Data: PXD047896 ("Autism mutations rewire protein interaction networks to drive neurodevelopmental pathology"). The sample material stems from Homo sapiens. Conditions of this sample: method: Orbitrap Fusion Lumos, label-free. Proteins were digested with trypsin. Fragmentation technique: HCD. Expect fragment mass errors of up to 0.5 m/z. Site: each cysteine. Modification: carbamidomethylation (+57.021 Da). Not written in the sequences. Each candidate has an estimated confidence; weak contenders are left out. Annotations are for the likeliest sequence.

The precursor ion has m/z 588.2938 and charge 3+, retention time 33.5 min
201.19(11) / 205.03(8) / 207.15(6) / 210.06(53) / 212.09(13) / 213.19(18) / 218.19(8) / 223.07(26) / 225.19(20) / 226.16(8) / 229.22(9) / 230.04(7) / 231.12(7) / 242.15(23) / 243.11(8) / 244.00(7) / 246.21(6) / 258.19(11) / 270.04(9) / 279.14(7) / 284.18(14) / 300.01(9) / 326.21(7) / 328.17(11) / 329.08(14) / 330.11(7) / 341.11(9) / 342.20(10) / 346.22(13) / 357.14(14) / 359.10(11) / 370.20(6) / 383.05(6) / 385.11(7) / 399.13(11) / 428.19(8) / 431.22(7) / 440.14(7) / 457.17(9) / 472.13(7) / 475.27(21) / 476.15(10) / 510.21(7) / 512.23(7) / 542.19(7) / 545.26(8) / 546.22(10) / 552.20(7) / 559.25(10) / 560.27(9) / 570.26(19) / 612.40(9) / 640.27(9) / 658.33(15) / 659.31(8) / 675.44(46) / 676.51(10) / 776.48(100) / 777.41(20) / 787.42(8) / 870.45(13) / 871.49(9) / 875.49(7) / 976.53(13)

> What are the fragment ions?
- 218.19: y2 +AK
- 346.22: y3 +Q
- 475.27: y4 +E
- 675.44: y6 +SI
- 776.48: y7 +T
- 875.49: y8 +V
- 976.53: y9 +T
- 242.15: b2 +LQ
- 357.14: b3 +D
- 472.13: b4 +D
- 559.25: b5 +S
- 658.33: b6 +V
- 787.42: b7 +E
- 328.17: y3-H2O
- 542.19: b5-NH3
- 640.27: b6-H2O
- 659.31: b6 13C
- 676.51: y6 13C
- 777.41: y7 13C

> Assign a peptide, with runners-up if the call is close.
1) LQDDSVETVTSIEQAK - 0.99

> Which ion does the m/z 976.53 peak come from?
The ion y9 gives the peak at m/z 976.53; it corresponds to the last 9 residues (TVTSIEQAK), charge 1+.

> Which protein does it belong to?
Protein farnesyltransferase subunit beta (FNTB, P49356), residues 35 to 50.